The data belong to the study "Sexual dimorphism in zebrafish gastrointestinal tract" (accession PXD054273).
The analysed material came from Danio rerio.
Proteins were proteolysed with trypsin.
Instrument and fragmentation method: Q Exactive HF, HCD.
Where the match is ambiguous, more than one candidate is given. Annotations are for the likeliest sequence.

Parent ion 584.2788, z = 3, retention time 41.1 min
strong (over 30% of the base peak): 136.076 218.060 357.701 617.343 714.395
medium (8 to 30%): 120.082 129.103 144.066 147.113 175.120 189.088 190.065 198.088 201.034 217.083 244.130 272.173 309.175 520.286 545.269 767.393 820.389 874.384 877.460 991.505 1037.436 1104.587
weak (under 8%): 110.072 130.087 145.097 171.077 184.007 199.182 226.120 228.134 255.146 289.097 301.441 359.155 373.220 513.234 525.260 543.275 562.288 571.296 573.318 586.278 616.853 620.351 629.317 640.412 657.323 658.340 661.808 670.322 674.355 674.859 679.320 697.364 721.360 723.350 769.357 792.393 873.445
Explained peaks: [(175.120, "y1"), (272.173, "y2"), (373.220, "y3"), (520.286, "y4"), (617.343, "y5"), (309.175, "y5(2+)"), (714.395, "y6"), (357.701, "y6(2+)"), (877.460, "y7"), (991.505, "y8"), (1104.587, "y9"), (674.355, "y11(2+)"), (767.393, "y13(2+)"), (218.060, "b2"), (289.097, "b3"), (1037.436, "b9"), (255.146, "y2-NH3"), (697.364, "y6-NH3"), (190.065, "a2"), (228.134, "int LN"), (244.130, "int N(+0.98)K"), (359.155, "int DN(+0.98)K"), (120.082, "immonium F"), (136.076, "immonium Y")]
Potential peptides:
* GC(+57.02)ADN(+0.98)KLNYPPFTPR, probability 98%
Chemical formula: C77H115N21O24S | Calculated monoisotopic mass: 1749.8145 Da | Precursor mass error: +0.1 ppm | Intensity explained: 65% | Cleavages seen: 12 of 14 | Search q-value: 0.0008 | Protein match: Sucrase-isomaltase, intestinal (si, A0AC58HWA7) | Protein positions: 506-520 | Measured neutral mass: 1749.815 Da